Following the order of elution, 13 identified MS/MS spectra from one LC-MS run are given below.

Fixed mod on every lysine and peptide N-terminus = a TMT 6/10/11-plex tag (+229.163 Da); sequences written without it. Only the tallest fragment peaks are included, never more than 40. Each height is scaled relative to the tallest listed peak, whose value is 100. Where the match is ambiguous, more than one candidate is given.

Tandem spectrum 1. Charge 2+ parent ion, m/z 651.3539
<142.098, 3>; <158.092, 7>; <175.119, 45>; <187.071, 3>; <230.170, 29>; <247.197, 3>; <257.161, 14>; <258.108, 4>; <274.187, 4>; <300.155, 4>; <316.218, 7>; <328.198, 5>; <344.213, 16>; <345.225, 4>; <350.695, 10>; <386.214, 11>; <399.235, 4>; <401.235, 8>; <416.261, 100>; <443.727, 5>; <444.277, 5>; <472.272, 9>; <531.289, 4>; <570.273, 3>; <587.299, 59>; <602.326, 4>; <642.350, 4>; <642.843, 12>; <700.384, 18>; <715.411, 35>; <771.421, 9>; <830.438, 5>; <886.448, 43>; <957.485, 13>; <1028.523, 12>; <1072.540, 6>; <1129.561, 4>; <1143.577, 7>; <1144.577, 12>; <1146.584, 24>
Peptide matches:
- NGADLADAAVR: 99%
Elemental formula: C51[13C]4H93N16[15N]O19; Mass error: -0.4 ppm; Backbone bonds with an ion: 10 of 10; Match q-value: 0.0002
Peak annotations: y1-NH3 = 158.09, y1 = 175.12, internal AD = 187.07, whole tag = 230.17, y2-NH3 = 257.16, internal ADA = 258.11, y2 = 274.19, internal ADL = 300.16, a1 = 316.22, y3-NH3 = 328.20, b1 = 344.21, y3 = 345.23, y4-NH3 = 399.24, b2 = 401.24, y4 = 416.26, a3 = 444.28, b3 = 472.27, y5 = 531.29, b4-NH3 = 570.27, b4 = 587.30, y6 = 602.33, precursor-H2O²⁺ = 642.35, precursor-NH3²⁺ = 642.84, b5 = 700.38, y7 = 715.41, b6 = 771.42, y8 = 830.44, b7 = 886.45, b8 = 957.49, b9 = 1028.52

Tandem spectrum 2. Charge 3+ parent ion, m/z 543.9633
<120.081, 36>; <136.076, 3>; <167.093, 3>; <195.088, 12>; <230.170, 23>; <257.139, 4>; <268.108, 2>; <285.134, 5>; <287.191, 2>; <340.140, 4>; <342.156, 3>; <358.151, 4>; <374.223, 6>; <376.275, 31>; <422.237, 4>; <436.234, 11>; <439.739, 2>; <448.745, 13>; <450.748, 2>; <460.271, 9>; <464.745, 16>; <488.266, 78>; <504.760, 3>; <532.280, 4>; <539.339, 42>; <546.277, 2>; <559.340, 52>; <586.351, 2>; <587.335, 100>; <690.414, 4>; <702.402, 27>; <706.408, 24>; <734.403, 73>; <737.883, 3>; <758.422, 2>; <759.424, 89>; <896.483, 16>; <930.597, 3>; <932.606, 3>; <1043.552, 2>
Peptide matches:
- GSNVFHGYYK: 99%
Elemental formula: C71[13C]8H114N16[15N]2O19; Mass error: -2.2 ppm; Backbone bonds with an ion: 9 of 9; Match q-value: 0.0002
Peak annotations: imm(F) = 120.08, imm(Y) = 136.08, internal HG-CO = 167.09, internal HG = 195.09, whole tag = 230.17, internal FH-CO = 257.14, internal FH = 285.13, b1 = 287.19, internal FHG = 342.16, internal HGY = 358.15, b2 = 374.22, y1 = 376.28, b6²⁺ = 436.23, y5²⁺ = 448.75, a3 = 460.27, b7²⁺ = 464.75, b3 = 488.27, y2 = 539.34, b8²⁺ = 546.28, a4 = 559.34, b4 = 587.34, y3 = 702.40, a5 = 706.41, b5 = 734.40, y4 = 759.42, y5 = 896.48, y6 = 1043.55

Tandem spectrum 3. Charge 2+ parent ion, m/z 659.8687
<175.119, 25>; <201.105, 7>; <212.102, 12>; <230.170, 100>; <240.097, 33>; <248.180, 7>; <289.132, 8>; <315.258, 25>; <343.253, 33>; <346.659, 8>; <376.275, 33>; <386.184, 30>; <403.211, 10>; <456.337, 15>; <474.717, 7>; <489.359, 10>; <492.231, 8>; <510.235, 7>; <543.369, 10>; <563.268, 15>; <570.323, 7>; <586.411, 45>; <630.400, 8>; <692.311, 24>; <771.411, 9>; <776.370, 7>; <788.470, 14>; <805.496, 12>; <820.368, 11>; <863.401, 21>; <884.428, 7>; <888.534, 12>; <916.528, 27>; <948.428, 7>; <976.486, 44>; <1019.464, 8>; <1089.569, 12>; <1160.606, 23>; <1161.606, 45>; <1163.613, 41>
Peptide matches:
- ILSSTGQPMR: 99%
Elemental formula: C53[13C]4H100N15[15N]O17S; Mass error: -3.7 ppm; Backbone bonds with an ion: 7 of 9; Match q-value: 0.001
Peak annotations: y1 = 175.12, whole tag = 230.17, y2-NH3 = 289.13, a1 = 315.26, b1 = 343.25, y3-NH3 = 386.18, y3 = 403.21, b2 = 456.34, b3 = 543.37, b4 = 630.40, y7 = 776.37, b6 = 788.47, y8 = 863.40, a7 = 888.53, b7 = 916.53, y9 = 976.49

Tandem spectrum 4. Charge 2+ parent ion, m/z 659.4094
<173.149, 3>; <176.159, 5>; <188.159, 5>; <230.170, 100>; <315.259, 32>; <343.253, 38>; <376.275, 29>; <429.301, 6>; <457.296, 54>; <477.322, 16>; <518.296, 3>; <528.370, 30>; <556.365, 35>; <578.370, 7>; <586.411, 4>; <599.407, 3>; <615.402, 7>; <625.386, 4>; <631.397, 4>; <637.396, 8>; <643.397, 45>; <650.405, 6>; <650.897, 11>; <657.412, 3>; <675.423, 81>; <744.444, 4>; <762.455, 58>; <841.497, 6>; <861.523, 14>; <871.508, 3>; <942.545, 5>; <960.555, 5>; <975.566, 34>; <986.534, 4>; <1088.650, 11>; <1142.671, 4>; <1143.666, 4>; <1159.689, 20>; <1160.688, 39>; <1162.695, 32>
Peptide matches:
- INVSPTTK: 99%
Elemental formula: C53[13C]8H106N12[15N]2O17; Mass error: -2.0 ppm; Backbone bonds with an ion: 7 of 7; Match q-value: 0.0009
Peak annotations: whole tag = 230.17, a1 = 315.26, b1 = 343.25, y1 = 376.28, a2 = 429.30, b2 = 457.30, y2 = 477.32, a3 = 528.37, b3 = 556.37, y3 = 578.37, a4 = 615.40, b4-H2O = 625.39, b4 = 643.40, precursor-H2O²⁺ = 650.41, precursor-NH3²⁺ = 650.90, y4-H2O = 657.41, y4 = 675.42, y5-H2O = 744.44, y5 = 762.46, b6 = 841.50, y6 = 861.52, b7 = 942.55, y7 = 975.57

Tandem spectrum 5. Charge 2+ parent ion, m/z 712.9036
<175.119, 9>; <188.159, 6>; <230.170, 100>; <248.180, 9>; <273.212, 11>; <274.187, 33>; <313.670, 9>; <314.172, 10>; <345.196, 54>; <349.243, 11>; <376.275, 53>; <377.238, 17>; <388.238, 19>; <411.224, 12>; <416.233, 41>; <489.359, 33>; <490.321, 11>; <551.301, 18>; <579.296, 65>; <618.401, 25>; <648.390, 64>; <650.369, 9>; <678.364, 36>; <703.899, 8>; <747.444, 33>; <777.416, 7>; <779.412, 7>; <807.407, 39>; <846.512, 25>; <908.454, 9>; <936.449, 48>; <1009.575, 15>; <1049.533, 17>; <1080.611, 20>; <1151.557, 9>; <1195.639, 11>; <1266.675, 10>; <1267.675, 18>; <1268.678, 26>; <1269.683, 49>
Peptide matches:
- DAYVEELK: 99%
Elemental formula: C59[13C]8H107N11[15N]2O20; Mass error: -2.7 ppm; Backbone bonds with an ion: 7 of 7; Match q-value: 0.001
Peak annotations: whole tag = 230.17, b1 = 345.20, y1 = 376.28, a2 = 388.24, b2 = 416.23, y2 = 489.36, a3 = 551.30, b3 = 579.30, y3 = 618.40, a4 = 650.37, b4 = 678.36, precursor-H2O²⁺ = 703.90, y4 = 747.44, a5 = 779.41, b5 = 807.41, y5 = 846.51, a6 = 908.45, b6 = 936.45, y6 = 1009.58, b7 = 1049.53, y7 = 1080.61

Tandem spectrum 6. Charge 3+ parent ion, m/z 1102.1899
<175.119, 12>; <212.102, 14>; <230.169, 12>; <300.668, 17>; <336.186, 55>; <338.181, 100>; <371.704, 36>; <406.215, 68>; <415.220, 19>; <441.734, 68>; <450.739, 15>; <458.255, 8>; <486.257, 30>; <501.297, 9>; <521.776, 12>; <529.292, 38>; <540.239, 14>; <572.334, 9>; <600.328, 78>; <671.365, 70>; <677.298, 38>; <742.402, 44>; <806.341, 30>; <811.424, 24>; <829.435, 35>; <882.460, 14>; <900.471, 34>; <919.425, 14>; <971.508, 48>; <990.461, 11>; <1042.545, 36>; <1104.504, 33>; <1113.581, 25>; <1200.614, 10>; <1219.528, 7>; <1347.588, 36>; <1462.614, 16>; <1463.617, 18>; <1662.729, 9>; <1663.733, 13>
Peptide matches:
- GGGGAAAASAAAASQGGSLSIDGADNAIEHSDYR: 99%
Elemental formula: C132[13C]4H215N42[15N]O53; Mass error: -2.3 ppm; Backbone bonds with an ion: 23 of 33; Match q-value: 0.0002
Peak annotations: y1 = 175.12, whole tag = 230.17, y2 = 338.18, b4 = 458.26, a5 = 501.30, b5 = 529.29, y4 = 540.24, a6 = 572.33, b6 = 600.33, b7 = 671.37, y5 = 677.30, b8 = 742.40, y6 = 806.34, b9-H2O = 811.42, b9 = 829.44, b10-H2O = 882.46, b10 = 900.47, y7 = 919.43, b11 = 971.51, y8 = 990.46, b12 = 1042.55, y9 = 1104.50, b13 = 1113.58, b14 = 1200.61, y10 = 1219.53, y12 = 1347.59, y13 = 1462.61, y13 isotope = 1463.62, y15 = 1662.73, y15 isotope = 1663.73

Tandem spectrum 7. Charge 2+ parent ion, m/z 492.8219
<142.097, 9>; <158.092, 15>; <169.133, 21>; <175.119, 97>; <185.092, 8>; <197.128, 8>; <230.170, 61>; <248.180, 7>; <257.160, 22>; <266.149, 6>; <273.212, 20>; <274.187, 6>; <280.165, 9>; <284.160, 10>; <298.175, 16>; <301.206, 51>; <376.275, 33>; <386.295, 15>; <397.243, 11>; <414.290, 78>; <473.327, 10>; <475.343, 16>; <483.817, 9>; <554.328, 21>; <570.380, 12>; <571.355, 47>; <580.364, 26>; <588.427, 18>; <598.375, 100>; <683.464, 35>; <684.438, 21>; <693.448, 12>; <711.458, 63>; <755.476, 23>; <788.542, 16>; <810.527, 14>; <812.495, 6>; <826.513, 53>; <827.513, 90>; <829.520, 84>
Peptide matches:
- ALPSIVR: 99%
Elemental formula: C42[13C]4H82N11[15N]O11; Mass error: -3.9 ppm; Backbone bonds with an ion: 5 of 6; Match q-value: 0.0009
Peak annotations: y1-NH3 = 158.09, y1 = 175.12, internal PS = 185.09, whole tag = 230.17, y2-NH3 = 257.16, a1 = 273.21, y2 = 274.19, internal LPS-H2O = 280.17, internal LPS = 298.18, b1 = 301.21, a2 = 386.30, internal PSIV = 397.24, b2 = 414.29, precursor-H2O²⁺ = 483.82, y5-NH3 = 554.33, a4 = 570.38, y5 = 571.36, b4-H2O = 580.36, b4 = 598.38, a5 = 683.46, y6 = 684.44, b5-H2O = 693.45, b5 = 711.46, b6 = 810.53

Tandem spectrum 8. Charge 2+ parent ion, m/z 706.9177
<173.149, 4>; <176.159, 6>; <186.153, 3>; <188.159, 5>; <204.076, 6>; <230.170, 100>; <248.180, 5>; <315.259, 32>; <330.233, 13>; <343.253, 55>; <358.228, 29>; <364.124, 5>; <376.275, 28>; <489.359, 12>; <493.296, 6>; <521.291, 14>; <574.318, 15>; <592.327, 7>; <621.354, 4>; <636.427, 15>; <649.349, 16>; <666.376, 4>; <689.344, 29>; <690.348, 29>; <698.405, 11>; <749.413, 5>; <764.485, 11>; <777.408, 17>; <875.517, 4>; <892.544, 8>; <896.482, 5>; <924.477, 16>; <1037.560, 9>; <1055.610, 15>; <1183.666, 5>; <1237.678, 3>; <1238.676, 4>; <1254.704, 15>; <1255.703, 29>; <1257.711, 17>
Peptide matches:
- QYQQFLK: 99%
Elemental formula: C61[13C]8H107N13[15N]2O16; Mass error: -1.5 ppm; Backbone bonds with an ion: 6 of 6; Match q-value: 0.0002
Peak annotations: whole tag = 230.17, a1 = 330.23, b1 = 358.23, y1 = 376.28, y2 = 489.36, a2 = 493.30, b2 = 521.29, a3 = 621.35, y3 = 636.43, b3 = 649.35, precursor-NH3²⁺ = 698.41, a4 = 749.41, y4 = 764.49, b4 = 777.41, y5-NH3 = 875.52, y5 = 892.54, a5 = 896.48, b5 = 924.48, b6 = 1037.56, y6 = 1055.61

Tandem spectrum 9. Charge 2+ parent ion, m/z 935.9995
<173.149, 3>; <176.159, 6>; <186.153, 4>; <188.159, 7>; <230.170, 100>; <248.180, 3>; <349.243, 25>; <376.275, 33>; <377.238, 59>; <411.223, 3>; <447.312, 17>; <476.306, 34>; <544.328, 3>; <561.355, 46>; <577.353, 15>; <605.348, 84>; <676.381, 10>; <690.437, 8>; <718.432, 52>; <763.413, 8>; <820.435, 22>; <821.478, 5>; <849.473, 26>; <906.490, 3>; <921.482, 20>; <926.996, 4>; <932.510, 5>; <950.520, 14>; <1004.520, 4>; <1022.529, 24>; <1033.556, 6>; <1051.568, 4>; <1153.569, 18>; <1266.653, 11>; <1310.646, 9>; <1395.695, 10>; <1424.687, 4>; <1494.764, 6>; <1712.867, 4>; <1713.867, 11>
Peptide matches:
- FVELMTTGSDNAK: 99%
Elemental formula: C76[13C]8H137N17[15N]2O26S; Mass error: -3.6 ppm; Backbone bonds with an ion: 12 of 12; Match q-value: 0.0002
Peak annotations: whole tag = 230.17, a1 = 349.24, y1 = 376.28, b1 = 377.24, y2 = 447.31, b2 = 476.31, y3-NH3 = 544.33, y3 = 561.36, a3 = 577.35, b3 = 605.35, y4 = 676.38, a4 = 690.44, b4 = 718.43, y5 = 763.41, y6 = 820.44, a5 = 821.48, b5 = 849.47, y7 = 921.48, precursor-H2O²⁺ = 927.00, b6-H2O = 932.51, b6 = 950.52, y8-H2O = 1004.52, y8 = 1022.53, b7-H2O = 1033.56, b7 = 1051.57, y9 = 1153.57, y10 = 1266.65, b10 = 1310.65, y11 = 1395.70, b11 = 1424.69, y12 = 1494.76

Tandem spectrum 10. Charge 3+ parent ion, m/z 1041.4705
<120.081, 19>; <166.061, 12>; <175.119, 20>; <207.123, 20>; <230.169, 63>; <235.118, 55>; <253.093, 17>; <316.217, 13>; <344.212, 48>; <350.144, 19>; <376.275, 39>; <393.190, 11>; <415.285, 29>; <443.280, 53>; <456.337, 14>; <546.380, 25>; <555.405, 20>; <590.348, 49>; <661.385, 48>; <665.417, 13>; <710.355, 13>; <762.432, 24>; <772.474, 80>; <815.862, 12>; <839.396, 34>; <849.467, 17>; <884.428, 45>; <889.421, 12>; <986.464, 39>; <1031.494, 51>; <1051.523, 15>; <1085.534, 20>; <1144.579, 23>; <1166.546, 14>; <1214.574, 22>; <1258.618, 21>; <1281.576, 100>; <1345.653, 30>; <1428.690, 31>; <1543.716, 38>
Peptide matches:
- NVFATSSDDDPHDM[Oxidation]SNLFGSSLFSMR: 99%
Elemental formula: C130[13C]4H201N34[15N]O47S2; Mass error: -2.0 ppm; Backbone bonds with an ion: 17 of 25; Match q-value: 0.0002
Peak annotations: imm(F) = 120.08, y1 = 175.12, internal PH-CO = 207.12, whole tag = 230.17, internal PH = 235.12, internal HD = 253.09, a1 = 316.22, b1 = 344.21, internal DPH = 350.14, y3 = 393.19, a2 = 415.29, b2 = 443.28, b3 = 590.35, b4 = 661.39, b5 = 762.43, b13²⁺ = 815.86, b6 = 849.47, y8 = 884.43, y9 = 1031.49, b8 = 1051.52, y10 = 1144.58, b9 = 1166.55, y11 = 1258.62, b10 = 1281.58, y12 = 1345.65, y13-CH4SO = 1428.69, y14-CH4SO = 1543.72

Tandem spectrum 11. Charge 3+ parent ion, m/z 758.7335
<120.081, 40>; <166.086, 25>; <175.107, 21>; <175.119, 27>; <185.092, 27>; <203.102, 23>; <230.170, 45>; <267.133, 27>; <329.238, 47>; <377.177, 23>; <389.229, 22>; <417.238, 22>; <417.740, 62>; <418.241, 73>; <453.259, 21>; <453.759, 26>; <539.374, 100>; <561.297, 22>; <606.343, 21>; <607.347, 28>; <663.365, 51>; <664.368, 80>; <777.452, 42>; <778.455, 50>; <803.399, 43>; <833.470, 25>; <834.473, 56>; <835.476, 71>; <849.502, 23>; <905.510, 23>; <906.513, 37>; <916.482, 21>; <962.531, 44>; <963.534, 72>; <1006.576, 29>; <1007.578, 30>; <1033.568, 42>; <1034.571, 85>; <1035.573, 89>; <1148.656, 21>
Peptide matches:
- VPLPGSSFTDQLNQALSDR: 90%
Elemental formula: C96[13C]4H161N26[15N]O33; Mass error: -3.0 ppm; Backbone bonds with an ion: 7 of 18; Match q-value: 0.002
Peak annotations: imm(F) = 120.08, y1 = 175.12, whole tag = 230.17, b1 = 329.24, y3 = 377.18, b3 = 539.37, y5 = 561.30, y7 = 803.40, b7-H2O = 849.50, y8 = 916.48

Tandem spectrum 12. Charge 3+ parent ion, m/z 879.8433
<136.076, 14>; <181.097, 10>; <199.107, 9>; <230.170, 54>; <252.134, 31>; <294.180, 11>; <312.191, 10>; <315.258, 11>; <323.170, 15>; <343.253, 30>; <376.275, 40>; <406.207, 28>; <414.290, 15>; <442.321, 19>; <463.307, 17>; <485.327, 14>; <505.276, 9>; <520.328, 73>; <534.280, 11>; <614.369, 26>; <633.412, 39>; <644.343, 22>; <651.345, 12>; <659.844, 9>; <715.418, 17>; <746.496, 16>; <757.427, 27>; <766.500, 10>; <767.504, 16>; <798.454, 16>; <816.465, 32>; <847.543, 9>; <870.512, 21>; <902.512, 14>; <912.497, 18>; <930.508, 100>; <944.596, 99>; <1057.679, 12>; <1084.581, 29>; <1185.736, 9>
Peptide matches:
- IAAETTNPGPATVQLPTLIGSK: 99%
Elemental formula: C112[13C]8H203N27[15N]2O36; Mass error: -2.8 ppm; Backbone bonds with an ion: 17 of 21; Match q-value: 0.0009
Peak annotations: internal PT-H2O = 181.10, internal PT = 199.11, whole tag = 230.17, internal PGP = 252.13, internal LPT-H2O = 294.18, internal LPT = 312.19, a1 = 315.26, internal PGPA = 323.17, b1 = 343.25, y1 = 376.28, b2 = 414.29, y2 = 463.31, b3 = 485.33, y3 = 520.33, b4 = 614.37, y4 = 633.41, b5 = 715.42, y5 = 746.50, b6-H2O = 798.45, b6 = 816.47, y6 = 847.54, a7 = 902.51, b7-H2O = 912.50, b7 = 930.51, y7 = 944.60, y8 = 1057.68, b9 = 1084.58, y9 = 1185.74

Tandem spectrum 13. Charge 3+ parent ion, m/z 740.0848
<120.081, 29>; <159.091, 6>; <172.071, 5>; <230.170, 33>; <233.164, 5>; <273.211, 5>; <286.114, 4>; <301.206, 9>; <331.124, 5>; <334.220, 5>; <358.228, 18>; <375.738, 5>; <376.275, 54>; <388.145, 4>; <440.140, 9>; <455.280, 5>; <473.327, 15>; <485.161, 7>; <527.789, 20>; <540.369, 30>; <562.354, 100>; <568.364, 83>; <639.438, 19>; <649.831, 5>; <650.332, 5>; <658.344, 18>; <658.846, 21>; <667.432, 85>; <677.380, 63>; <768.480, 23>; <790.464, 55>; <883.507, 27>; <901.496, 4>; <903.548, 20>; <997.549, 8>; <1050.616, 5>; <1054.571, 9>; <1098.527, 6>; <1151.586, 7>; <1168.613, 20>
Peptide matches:
- AGPIVTDNGNFLLDWK: 90%
Elemental formula: C97[13C]8H162N22[15N]2O28; Mass error: +5.7 ppm; Backbone bonds with an ion: 15 of 15; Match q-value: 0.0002
Peak annotations: imm(F) = 120.08, imm(W) = 159.09, internal NG = 172.07, whole tag = 230.17, a1 = 273.21, internal NGN = 286.11, b1 = 301.21, internal TDN = 331.12, b2 = 358.23, y1 = 376.28, internal TDNG = 388.15, b3 = 455.28, a4 = 540.37, y2 = 562.35, b4 = 568.36, a5 = 639.44, b5 = 667.43, y3 = 677.38, b6 = 768.48, y4 = 790.46, b7 = 883.51, y5 = 903.55, b8 = 997.55, y6 = 1050.62, b9 = 1054.57, b10-NH3 = 1151.59, b10 = 1168.61

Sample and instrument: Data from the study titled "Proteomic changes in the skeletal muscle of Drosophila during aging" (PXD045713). Sample: Drosophila melanogaster. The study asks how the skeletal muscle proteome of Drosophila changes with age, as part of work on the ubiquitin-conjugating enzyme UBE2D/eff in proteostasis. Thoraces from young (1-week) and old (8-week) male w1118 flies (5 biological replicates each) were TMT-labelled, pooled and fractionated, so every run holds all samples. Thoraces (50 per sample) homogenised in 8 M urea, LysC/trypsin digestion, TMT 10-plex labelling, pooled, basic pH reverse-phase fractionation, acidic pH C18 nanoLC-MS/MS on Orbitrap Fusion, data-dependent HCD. Recorded for this sample: run type: fraction series; strain: w1118; material: thorax (skeletal muscle), male; mixed conditions: age 1 week and 8 weeks; fraction: 2. Proteolysis: trypsin. The instrument in this experiment was Orbitrap Fusion; ions were fragmented by HCD.